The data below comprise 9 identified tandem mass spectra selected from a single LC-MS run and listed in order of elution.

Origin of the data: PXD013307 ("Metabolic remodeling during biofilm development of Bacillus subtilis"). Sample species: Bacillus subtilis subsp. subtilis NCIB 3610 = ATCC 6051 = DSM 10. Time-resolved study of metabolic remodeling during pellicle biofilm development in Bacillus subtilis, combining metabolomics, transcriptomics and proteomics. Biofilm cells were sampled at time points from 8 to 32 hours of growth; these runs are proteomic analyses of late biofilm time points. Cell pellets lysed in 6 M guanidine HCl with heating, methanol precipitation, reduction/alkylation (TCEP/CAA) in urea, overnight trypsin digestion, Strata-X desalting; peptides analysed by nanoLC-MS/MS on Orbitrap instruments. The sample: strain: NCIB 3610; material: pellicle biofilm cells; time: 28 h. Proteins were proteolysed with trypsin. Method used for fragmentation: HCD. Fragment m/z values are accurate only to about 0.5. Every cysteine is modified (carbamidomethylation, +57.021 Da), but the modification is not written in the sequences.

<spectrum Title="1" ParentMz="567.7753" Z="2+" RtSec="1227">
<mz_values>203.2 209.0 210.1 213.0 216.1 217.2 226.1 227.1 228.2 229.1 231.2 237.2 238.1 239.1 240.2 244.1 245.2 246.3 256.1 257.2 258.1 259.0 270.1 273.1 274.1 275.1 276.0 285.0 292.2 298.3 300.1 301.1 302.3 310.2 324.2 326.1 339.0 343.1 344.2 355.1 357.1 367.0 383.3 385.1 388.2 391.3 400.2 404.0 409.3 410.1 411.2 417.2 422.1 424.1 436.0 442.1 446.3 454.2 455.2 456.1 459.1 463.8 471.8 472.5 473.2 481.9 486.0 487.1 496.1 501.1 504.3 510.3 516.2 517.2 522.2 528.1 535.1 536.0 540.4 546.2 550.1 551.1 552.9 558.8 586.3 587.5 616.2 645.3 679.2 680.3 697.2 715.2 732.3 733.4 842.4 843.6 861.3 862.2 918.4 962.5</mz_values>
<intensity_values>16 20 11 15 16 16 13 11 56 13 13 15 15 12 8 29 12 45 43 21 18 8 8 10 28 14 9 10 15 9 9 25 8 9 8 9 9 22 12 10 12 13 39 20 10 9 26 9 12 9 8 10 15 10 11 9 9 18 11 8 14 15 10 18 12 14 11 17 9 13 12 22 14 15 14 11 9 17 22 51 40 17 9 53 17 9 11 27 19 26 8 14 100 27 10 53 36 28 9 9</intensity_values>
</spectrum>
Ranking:
1. DGTESVYHVK, 99%
Annotated peaks:
mz,ion
228.2,y2-H2O
246.3,y2
256.1,b3-H2O
274.1,b3
383.3,y3
385.1,b4-H2O
546.2,y4
558.8,p-H2O^2
645.3,y5
732.3,y6
733.4,y6 iso1
861.3,y7
962.5,y8

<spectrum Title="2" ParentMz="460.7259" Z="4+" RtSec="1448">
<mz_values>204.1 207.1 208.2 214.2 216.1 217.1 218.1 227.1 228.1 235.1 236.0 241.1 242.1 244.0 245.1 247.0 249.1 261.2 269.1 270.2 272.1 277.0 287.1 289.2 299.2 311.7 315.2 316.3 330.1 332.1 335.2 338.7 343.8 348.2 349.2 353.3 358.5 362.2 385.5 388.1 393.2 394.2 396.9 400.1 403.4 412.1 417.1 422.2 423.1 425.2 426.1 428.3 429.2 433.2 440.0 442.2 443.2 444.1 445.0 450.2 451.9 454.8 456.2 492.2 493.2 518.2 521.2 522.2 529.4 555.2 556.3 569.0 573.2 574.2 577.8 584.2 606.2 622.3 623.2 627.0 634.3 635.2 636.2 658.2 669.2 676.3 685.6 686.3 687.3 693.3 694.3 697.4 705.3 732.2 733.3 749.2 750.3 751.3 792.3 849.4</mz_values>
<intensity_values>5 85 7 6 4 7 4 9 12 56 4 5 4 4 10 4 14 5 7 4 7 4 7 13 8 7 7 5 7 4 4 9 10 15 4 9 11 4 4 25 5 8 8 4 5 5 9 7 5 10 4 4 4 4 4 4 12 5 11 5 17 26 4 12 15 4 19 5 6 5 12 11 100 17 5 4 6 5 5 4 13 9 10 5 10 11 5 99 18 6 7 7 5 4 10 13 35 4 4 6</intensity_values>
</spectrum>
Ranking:
1. LIDAGVFESEGSLEAM[Oxidation]R, 90%
Annotated peaks:
mz,ion
207.1,b4^2
227.1,b2
393.2,y3
454.8,y8^2
636.2,y11^2
686.3,y12^2
750.3,y14^2

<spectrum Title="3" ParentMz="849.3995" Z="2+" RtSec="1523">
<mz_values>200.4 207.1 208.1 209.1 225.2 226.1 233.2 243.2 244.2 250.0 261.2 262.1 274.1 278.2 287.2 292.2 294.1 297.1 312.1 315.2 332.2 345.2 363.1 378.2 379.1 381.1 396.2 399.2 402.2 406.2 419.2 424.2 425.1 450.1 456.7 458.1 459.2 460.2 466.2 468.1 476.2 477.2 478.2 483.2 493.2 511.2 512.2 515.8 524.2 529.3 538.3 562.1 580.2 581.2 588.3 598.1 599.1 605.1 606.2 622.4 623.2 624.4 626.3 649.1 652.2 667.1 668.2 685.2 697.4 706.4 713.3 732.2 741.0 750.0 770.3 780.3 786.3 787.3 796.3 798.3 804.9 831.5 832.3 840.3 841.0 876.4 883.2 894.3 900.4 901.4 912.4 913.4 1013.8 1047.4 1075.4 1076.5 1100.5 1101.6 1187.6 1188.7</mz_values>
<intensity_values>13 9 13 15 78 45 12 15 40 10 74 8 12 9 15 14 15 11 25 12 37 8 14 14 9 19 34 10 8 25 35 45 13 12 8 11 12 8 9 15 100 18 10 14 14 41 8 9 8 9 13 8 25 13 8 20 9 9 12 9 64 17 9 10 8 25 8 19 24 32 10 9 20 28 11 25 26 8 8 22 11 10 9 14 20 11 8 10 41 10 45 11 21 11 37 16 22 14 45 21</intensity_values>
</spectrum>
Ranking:
1. AQSHSSSINYFGSANK, 99%
Annotated peaks:
mz,ion
261.2,y2
287.2,b3
332.2,y3
396.2,a4
402.2,y4-NH3
406.2,b4-H2O
419.2,y4
424.2,b4
425.1,b4 iso1
456.7,b9^2
459.2,y5-NH3
476.2,y5
477.2,y5 iso1
483.2,a5
493.2,b5-H2O
511.2,b5
512.2,b5 iso1
580.2,b6-H2O
598.1,b6
599.1,b6 iso1
623.2,y6
685.2,b7
706.4,y13^2
750.0,y14^2
780.3,b8-H2O
786.3,y7
787.3,y7 iso1
798.3,b8
840.3,p-H2O^2
894.3,b9-H2O
900.4,y8
901.4,y8 iso1
912.4,b9
913.4,b9 iso1
1075.4,b10
1076.5,b10 iso1
1100.5,y10
1101.6,y10 iso1
1187.6,y11
1188.7,y11 iso1

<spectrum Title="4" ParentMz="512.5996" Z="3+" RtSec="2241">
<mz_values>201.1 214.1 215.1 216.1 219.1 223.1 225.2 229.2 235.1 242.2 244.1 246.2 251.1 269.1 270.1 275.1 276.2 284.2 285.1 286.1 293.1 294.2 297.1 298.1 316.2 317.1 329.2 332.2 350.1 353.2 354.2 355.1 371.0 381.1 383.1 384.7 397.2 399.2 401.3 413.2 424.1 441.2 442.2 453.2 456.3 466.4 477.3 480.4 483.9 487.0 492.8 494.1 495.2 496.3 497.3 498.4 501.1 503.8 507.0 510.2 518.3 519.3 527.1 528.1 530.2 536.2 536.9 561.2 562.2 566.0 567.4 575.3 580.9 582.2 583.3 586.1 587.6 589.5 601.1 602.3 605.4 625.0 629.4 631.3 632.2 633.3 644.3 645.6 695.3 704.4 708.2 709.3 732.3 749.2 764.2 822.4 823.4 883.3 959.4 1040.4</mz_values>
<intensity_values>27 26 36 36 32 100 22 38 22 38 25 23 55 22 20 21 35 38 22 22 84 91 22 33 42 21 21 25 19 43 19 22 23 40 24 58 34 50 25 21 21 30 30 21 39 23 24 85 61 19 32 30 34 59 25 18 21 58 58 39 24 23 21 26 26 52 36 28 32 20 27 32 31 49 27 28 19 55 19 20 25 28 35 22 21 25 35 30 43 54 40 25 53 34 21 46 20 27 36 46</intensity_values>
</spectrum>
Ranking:
1. KGFYEFMHHLVK, 90%
Annotated peaks:
mz,ion
246.2,y2
456.3,y7^2
496.3,y4 or b4
589.5,b9^2
602.3,y9^2
633.3,y5
645.6,b10^2
695.3,b11^2
704.4,y11^2
1040.4,b8 or y8

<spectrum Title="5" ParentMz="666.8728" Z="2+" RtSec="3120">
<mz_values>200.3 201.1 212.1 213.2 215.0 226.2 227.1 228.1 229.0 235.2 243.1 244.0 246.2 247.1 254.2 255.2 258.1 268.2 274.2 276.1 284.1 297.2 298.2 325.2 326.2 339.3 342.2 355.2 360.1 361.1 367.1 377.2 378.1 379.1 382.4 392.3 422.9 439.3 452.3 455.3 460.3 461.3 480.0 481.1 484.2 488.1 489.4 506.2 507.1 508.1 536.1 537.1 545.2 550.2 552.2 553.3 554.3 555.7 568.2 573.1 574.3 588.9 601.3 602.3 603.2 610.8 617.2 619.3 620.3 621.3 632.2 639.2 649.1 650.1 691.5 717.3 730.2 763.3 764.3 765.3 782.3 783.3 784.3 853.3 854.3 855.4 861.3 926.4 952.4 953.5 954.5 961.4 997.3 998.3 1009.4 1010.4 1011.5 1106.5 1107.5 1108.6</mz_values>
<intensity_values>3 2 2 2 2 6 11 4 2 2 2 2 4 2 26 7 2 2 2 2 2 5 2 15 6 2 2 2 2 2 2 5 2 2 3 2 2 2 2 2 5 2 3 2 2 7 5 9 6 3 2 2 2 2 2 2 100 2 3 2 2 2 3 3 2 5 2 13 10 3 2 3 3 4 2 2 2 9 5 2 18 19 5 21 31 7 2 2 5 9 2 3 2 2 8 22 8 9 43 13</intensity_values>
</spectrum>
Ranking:
1. ILPGVAYLEMAR, 99%
Annotated peaks:
mz,ion
227.1,b2
246.2,y2
377.2,y3
488.1,y4-H2O
506.2,y4
554.3,y10^2
619.3,y5
782.3,y6
853.3,y7
952.4,y8
1009.4,y9
1106.5,y10

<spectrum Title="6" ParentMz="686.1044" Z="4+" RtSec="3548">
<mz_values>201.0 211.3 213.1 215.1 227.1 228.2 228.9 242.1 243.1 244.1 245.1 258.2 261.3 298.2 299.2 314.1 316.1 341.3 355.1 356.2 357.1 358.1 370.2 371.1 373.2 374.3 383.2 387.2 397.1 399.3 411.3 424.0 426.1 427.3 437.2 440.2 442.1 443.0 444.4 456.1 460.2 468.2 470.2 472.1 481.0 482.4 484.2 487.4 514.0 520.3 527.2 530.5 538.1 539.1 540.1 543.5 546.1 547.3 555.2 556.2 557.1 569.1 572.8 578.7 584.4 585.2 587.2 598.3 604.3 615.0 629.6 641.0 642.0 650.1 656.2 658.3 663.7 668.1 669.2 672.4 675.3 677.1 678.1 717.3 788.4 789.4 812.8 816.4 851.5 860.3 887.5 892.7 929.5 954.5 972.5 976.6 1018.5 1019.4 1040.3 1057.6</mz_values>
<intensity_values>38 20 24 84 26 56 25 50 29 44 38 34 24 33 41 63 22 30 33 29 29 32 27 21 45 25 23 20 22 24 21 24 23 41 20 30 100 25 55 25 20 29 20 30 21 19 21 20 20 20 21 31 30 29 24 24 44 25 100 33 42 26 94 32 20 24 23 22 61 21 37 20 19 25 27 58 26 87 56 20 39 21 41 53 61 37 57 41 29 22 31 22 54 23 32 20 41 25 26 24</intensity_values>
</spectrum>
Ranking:
1. GIQALYQALHSEANQVMVIEGDVQK, 99%
Annotated peaks:
mz,ion
299.2,b3
370.2,b4
546.1,y5
675.3,y6
788.4,y7
789.4,y7 iso1
812.8,b15^2
887.5,y8
892.7,y16^2
1018.5,y9
1019.4,y9 iso1

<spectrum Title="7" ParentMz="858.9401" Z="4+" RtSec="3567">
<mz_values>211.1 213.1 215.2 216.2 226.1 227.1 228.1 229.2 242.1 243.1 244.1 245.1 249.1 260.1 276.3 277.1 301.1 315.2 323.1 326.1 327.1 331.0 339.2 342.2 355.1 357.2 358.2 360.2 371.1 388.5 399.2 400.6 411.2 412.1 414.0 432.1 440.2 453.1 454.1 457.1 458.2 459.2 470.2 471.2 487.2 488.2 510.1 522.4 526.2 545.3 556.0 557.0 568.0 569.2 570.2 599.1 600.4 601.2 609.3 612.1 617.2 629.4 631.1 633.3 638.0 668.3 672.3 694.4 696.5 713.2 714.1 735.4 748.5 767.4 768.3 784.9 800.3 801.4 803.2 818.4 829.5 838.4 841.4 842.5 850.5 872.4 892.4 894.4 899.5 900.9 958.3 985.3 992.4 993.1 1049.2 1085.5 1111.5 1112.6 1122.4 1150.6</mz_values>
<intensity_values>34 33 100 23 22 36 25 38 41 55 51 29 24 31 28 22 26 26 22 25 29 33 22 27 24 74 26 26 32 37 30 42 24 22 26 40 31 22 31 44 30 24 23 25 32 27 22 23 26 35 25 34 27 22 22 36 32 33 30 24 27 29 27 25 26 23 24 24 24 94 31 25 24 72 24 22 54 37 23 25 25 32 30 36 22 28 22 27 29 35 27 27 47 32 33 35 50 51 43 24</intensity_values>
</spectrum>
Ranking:
1. EILDQGM[Oxidation]KSDGFIFNLGHGVFPDVSPEVLKK, 90%
Annotated peaks:
mz,ion
243.1,b2
453.1,b4-H2O
470.2,y4-NH3
471.2,b4
487.2,y4
599.1,b5
713.2,y6
714.1,y6 iso1
767.4,y21^3
800.3,y7
803.2,b7
899.5,y8
992.4,y18^2
1111.5,y10
1122.4,y20^2
1150.6,y21^2

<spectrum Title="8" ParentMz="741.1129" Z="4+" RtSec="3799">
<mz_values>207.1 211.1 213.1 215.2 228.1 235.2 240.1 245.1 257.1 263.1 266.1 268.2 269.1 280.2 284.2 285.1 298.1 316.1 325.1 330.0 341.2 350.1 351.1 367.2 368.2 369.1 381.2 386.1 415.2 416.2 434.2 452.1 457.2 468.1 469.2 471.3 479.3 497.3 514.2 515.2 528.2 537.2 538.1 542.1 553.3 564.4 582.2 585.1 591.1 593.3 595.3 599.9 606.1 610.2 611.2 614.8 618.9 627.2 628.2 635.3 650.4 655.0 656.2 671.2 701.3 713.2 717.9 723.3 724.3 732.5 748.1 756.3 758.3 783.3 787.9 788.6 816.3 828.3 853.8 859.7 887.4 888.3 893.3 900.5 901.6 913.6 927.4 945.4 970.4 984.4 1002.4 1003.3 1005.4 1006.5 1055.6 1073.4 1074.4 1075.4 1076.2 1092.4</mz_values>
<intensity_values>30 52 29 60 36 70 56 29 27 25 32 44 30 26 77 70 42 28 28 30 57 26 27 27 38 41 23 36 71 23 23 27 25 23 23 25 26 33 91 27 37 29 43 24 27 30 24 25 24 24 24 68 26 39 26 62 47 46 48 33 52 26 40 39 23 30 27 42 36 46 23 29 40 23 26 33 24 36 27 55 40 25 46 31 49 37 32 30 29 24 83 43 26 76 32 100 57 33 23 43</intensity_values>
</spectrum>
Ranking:
1. GNLTTILVTHSMEDAAAYADEMIVMHK, 99%
Annotated peaks:
mz,ion
257.1,a3
266.1,y2-H2O
284.2,y2
386.1,b4
415.2,y3
416.2,y3 iso1
469.2,b5-H2O
514.2,y4
515.2,y4 iso1
537.2,y9^2
627.2,y5
758.3,y6
783.3,y14^2 or b15-H2O^2
828.3,b16^2
887.4,y7
888.3,y7 iso1
984.4,y8-H2O
1002.4,y8
1003.3,y8 iso1
1073.4,y9
1074.4,y9 iso1

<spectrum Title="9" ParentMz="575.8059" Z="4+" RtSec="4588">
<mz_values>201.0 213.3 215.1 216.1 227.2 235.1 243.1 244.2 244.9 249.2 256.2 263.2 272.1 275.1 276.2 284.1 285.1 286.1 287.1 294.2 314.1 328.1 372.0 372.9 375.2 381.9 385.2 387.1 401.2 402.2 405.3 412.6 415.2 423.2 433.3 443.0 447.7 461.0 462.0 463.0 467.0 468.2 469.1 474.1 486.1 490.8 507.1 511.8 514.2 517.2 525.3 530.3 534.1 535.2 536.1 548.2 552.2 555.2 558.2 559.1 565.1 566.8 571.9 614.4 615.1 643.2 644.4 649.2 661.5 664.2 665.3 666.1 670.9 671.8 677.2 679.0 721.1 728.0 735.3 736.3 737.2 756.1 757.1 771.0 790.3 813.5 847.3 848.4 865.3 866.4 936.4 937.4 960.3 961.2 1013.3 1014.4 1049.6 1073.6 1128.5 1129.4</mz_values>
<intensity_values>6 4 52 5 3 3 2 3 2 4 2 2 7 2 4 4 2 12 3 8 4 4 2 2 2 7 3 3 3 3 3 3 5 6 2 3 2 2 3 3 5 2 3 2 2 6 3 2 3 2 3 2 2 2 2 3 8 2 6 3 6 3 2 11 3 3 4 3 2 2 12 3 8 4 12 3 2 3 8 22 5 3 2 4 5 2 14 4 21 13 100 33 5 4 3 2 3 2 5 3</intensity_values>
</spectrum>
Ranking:
1. FERDELGLLVDFMAELFKK, 99%
Annotated peaks:
mz,ion
275.1,y2
535.2,y4
548.2,b4
614.4,y10^2
670.9,y11^2
677.2,b5
735.3,y6
790.3,b6
847.3,b7
866.4,y7
960.3,b8
961.2,b8 iso1
1128.5,y9
1129.4,y9 iso1